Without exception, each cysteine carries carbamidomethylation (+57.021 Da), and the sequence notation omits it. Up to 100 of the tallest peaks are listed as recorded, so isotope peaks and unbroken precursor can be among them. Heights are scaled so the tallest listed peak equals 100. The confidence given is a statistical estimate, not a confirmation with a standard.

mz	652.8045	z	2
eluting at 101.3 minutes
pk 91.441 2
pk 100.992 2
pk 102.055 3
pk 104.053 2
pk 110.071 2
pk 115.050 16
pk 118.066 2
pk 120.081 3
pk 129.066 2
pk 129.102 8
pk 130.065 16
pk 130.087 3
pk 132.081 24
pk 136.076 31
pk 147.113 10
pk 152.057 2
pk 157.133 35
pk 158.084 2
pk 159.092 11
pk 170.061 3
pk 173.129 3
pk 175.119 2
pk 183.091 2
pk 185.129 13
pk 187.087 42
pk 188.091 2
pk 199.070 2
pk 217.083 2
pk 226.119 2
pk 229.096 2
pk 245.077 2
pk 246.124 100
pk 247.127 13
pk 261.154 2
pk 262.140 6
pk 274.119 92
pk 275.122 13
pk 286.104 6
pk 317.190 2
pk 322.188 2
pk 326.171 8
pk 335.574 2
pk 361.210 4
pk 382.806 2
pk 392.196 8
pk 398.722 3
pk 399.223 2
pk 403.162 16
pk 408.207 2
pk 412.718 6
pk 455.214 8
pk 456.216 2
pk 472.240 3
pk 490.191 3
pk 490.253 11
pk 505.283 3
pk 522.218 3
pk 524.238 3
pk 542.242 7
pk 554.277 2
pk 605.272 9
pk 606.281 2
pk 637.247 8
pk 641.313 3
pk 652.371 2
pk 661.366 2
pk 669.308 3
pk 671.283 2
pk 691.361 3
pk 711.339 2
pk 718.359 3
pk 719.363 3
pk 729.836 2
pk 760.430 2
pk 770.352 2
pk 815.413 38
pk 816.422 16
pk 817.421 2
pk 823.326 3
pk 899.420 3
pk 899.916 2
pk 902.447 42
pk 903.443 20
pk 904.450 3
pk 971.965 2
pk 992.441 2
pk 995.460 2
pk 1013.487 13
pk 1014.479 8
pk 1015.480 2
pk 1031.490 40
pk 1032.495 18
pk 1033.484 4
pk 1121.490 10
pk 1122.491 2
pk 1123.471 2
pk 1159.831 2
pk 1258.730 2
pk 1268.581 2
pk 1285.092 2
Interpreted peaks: 147.113 -> y1, 262.140 -> y2, 361.210 -> y3, 490.253 -> y4, 605.272 -> y5, 718.359 -> y6, 815.413 -> y7, 408.207 -> y7(2+), 902.447 -> y8, 1031.490 -> y9, 274.119 -> b2, 403.162 -> b3, 490.191 -> b4, 129.102 -> y1-18, 130.087 -> y1-17, 472.240 -> y4-18, 1013.487 -> y9-18, 246.124 -> a2, 199.070 -> internal ES-18, 217.083 -> internal ES, 245.077 -> internal DE, 326.171 -> internal PLD, 455.214 -> internal PLDE, 669.308 -> internal PLDEVD, 102.055 -> immonium E, 159.092 -> immonium W, 247.127 -> a2 isotope, 275.122 -> b2 isotope, 456.216 -> internal PLDE isotope, 816.422 -> y7 isotope, 817.421 -> y7 2nd isotope, 903.443 -> y8 isotope, 904.450 -> y8 2nd isotope, 1032.495 -> y9 isotope
Best hit: SWESPLDEVDK
Probability: 99%
Not ruled out: -
Backbone bonds with an ion: 9 of 10
Source protein: Protein kinase C theta type (PRKCQ, Q04759)
Residues: 345-355
Organism: Homo sapiens
Measured neutral mass: 1303.594 Da

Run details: Species sampled: Homo sapiens. Experimental condition: material: peripheral blood mononuclear cell nuclear extract; treatment: none (nuclear proteome); extract: nuclear extract, FASP digest; method: label-free, SAX fractionation; fraction: SAX pH 3. Precursors were fragmented using HCD.